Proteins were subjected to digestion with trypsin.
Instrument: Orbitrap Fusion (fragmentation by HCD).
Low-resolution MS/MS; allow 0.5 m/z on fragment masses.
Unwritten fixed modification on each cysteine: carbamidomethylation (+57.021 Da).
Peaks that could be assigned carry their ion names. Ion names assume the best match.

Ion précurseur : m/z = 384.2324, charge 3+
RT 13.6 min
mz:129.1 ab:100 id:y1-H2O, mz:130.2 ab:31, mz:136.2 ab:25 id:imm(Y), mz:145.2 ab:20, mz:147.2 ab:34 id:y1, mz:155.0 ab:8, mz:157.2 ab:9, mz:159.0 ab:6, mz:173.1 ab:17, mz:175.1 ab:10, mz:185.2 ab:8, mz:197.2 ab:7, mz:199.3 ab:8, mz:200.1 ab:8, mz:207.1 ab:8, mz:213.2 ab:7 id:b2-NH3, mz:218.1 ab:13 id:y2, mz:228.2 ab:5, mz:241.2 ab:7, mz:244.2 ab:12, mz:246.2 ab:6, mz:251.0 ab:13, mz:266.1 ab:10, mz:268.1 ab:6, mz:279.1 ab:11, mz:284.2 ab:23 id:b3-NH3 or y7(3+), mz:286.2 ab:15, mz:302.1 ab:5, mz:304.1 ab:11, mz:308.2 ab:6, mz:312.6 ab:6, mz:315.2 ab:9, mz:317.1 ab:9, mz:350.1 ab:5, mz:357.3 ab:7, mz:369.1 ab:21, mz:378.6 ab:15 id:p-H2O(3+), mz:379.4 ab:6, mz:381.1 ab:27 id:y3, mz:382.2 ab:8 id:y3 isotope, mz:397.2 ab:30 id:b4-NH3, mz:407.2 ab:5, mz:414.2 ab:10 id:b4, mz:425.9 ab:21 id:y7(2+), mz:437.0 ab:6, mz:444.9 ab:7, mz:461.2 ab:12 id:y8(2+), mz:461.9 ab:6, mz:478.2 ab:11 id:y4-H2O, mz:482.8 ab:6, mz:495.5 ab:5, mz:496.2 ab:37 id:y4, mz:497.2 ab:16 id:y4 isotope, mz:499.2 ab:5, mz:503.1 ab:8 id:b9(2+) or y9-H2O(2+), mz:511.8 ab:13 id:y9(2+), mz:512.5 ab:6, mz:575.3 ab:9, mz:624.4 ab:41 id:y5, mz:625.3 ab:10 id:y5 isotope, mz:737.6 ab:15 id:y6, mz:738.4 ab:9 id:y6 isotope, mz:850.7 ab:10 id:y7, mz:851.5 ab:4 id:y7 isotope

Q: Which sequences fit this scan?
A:
#1 KTALIKDYAK: near certain

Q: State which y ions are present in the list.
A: y1, y2, y3, y4, y5, y6, y7, y8 and y9.

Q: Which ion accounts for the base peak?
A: You are looking at y1-H2O at m/z 129.1, which corresponds to the last residue (K), charge 1+ after loss of water.

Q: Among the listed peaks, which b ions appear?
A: b4.